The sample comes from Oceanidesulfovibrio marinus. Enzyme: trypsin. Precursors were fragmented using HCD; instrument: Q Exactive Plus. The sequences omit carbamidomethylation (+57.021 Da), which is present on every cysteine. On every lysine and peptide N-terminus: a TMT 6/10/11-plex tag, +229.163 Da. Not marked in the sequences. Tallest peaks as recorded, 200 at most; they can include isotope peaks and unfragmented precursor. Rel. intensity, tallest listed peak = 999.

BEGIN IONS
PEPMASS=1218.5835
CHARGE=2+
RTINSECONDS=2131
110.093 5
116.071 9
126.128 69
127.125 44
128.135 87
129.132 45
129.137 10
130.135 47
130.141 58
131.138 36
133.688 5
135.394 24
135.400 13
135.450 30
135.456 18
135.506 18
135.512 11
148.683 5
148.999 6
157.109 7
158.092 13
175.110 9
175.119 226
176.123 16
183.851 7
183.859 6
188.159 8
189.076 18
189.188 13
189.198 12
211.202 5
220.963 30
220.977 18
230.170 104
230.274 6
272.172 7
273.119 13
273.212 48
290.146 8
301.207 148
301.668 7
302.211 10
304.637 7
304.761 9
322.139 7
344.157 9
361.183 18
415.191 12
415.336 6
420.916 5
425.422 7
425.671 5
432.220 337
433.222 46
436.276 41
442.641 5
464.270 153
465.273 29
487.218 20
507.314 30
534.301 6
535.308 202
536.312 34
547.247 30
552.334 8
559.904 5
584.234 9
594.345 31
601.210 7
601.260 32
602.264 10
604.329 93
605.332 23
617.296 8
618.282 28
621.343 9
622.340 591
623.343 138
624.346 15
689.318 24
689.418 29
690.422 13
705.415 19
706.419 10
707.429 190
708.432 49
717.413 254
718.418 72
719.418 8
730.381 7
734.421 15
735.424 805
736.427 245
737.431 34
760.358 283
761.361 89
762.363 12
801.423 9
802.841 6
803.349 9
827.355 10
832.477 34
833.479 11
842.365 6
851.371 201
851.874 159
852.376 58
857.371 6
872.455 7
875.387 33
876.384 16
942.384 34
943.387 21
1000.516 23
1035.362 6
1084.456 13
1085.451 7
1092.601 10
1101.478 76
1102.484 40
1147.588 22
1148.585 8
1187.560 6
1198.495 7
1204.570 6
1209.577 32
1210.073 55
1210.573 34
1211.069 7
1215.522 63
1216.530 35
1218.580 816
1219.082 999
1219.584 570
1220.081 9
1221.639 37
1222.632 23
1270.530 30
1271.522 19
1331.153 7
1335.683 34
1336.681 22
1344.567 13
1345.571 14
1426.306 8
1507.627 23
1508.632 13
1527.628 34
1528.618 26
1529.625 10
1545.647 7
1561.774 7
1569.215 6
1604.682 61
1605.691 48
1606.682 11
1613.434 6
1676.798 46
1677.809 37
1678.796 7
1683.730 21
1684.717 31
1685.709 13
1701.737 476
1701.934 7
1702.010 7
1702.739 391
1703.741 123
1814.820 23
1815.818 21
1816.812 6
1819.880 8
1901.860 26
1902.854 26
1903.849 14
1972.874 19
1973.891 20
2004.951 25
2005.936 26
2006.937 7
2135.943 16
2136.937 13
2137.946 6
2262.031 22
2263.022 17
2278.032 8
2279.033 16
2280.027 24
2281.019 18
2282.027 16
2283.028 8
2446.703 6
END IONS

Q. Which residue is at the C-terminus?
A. Arginine, symbol R.

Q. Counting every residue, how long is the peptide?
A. Its length is 21 residues.

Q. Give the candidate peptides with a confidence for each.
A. {"AYASLPPYENPEDAAADAADR": "very high"}

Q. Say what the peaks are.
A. reporter = 126.13 | reporter = 127.13 | reporter = 128.14 | reporter = 129.13 | reporter = 129.14 | reporter = 130.14 | reporter = 130.14 | reporter = 131.14 | y1-H2O = 157.11 | y1-NH3 = 158.09 | y1 = 175.12 | y1 iso1 = 176.12 | cleaved tag = 230.17 | y2-NH3 = 273.12 | a1 = 273.21 | y2 = 290.15 | b1 = 301.21 | b1 iso1 = 302.21 | int(YAS) = 322.14 | y3-NH3 = 344.16 | y3 = 361.18 | y4-NH3 = 415.19 | y4 = 432.22 | y4 iso1 = 433.22 | a2 = 436.28 | b2 = 464.27 | b2 iso1 = 465.27 | int(PPYE) = 487.22 | a3 = 507.31 | b3 = 535.31 | b3 iso1 = 536.31 | y5 = 547.25 | a4 = 594.35 | y6-NH3 = 601.26 | y6-NH3 iso1 = 602.26 | b4-H2O = 604.33 | b4-H2O iso1 = 605.33 | y6 = 618.28 | b4 = 622.34 | b4 iso1 = 623.34 | b4 iso2 = 624.35 | y7 = 689.32 | a5 = 707.43 | a5 iso1 = 708.43 | b5-H2O = 717.41 | b5-H2O iso1 = 718.42 | b5-H2O iso2 = 719.42 | b5 = 735.42 | b5 iso1 = 736.43 | b5 iso2 = 737.43 | y8 = 760.36 | y8 iso1 = 761.36 | y8 iso2 = 762.36 | y15++ = 802.84 | y15++ iso1 = 803.35 | b6 = 832.48 | b6 iso1 = 833.48 | y16-H2O++ = 842.37 | y16++ = 851.37 | y16++ iso1 = 851.87 | y16++ iso2 = 852.38 | y9-H2O = 857.37 | y9 = 875.39 | y9 iso1 = 876.38 | y11-NH3 = 1084.46 | y11-NH3 iso1 = 1085.45 | b8 = 1092.60 | y11 = 1101.48 | y11 iso1 = 1102.48 | y12-NH3 = 1198.50 | precursor-H2O++ = 1209.58 | precursor-NH3++ = 1210.07 | precursor-NH3++ iso1 = 1210.57 | precursor-NH3++ iso2 = 1211.07 | y12 = 1215.52 | y12 iso1 = 1216.53 | precursor++ = 1218.58 | precursor++ iso1 = 1219.08 | precursor++ iso2 = 1219.58 | precursor++ iso3 = 1220.08 | b9 = 1221.64 | b9 iso1 = 1222.63 | b10 = 1335.68 | b10 iso1 = 1336.68 | y13 = 1344.57 | y13 iso1 = 1345.57 | y14 = 1507.63 | y14 iso1 = 1508.63 | b12 = 1561.77 | y15 = 1604.68 | y15 iso1 = 1605.69 | y15 iso2 = 1606.68 | b13 = 1676.80 | b13 iso1 = 1677.81 | y16-H2O = 1683.73 | y16-NH3 = 1684.72 | y16-NH3 iso1 = 1685.71 | y16 = 1701.74 | y16 iso1 = 1702.74 | y16 iso2 = 1703.74 | y17 = 1814.82 | y17 iso1 = 1815.82 | y17 iso2 = 1816.81 | y18 = 1901.86 | y18 iso1 = 1902.85 | y18 iso2 = 1903.85 | y19 = 1972.87 | y19 iso1 = 1973.89 | b17 = 2004.95 | y20 = 2135.94 | y20 iso1 = 2136.94 | y20 iso2 = 2137.95 | b20 = 2262.03 | b20 iso1 = 2263.02

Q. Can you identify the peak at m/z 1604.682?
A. m/z 1604.682 = y15; the last 15 residues (PYENPEDAAADAADR), charge 1+.